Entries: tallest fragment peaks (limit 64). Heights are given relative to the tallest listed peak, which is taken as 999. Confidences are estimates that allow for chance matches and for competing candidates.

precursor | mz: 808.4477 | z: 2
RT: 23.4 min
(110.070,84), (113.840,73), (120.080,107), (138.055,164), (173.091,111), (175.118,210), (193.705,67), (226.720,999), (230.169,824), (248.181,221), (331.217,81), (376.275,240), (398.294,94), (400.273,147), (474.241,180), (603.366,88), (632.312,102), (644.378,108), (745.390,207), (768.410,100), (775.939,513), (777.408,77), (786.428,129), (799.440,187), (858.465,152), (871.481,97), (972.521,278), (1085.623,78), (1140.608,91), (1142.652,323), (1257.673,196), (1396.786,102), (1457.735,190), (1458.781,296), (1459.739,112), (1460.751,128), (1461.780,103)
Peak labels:
175.12,y1
644.38,y6
871.48,y8
1085.62,y10
1142.65,y11
1257.67,y12
474.24,b2
632.31,b4
745.39,b5
858.47,b6
972.52,b7
1140.61,b9
331.22,a1
799.44,parent-18^2+
230.17,tag ion
Interpretation: [+229.1629]-EDGTLLNPAITSR
ID confidence: 0.90
Mods: a TMT 6/10/11-plex tag on the N-terminus | Calculated mass: 1614.8780 Da | Explained intensity: 43% | Bonds covered: 9 of 12 | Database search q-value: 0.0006 | Residues whose order the peaks leave open: P8-A9, I10-S12

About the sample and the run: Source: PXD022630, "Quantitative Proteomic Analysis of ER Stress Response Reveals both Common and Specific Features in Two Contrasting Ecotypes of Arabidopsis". Taxon: Arabidopsis thaliana. Recorded for this sample: material: whole seedlings. For digestion, trypsin was used. Recorded with HCD fragmentation (instrument: Q Exactive).